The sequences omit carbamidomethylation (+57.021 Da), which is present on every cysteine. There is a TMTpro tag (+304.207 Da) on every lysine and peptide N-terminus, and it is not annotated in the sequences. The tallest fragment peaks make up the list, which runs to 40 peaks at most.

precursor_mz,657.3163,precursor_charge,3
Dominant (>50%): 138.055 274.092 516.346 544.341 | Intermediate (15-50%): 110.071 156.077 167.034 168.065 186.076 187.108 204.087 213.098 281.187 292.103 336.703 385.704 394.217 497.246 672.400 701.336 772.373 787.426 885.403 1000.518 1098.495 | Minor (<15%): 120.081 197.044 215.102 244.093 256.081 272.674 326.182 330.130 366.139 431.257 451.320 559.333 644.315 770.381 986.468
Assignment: GS(+79.97)LQDVDVAGFGNLGH
Assignment confidence: very high
Formula: C76[13C]7H130N21[15N]2O30P | Monoisotopic mass: 1968.9267 Da | Error: +0.2 ppm | Share of listed intensity explained: 38% | Backbone bonds with an ion: 10 of 15 | Protein's organism: Mus musculus | Cleavage: one end was not made by the enzyme | Order not fixed by the main ion series: G1-Q4, D7-V8, G12-N13
Fragment ions:
110.071,H immonium
120.081,F immonium
156.077,y1
213.098,y2
326.182,y3
330.130,internal DVD
431.257,b2-H3PO4
497.246,y5
544.341,b3-H3PO4
644.315,y6
672.400,b4-H3PO4
701.336,y7
770.381,b4
772.373,y8
787.426,b5-H3PO4
885.403,b5
986.468,y10

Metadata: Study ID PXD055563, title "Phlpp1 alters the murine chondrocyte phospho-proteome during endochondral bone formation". This one is from Mus musculus. Experimental condition: material: chondrocytes; extract: phosphopeptide enriched (Fe-NTA); fraction: 04. Enzyme: trypsin. Spectrometer: Orbitrap Fusion Lumos.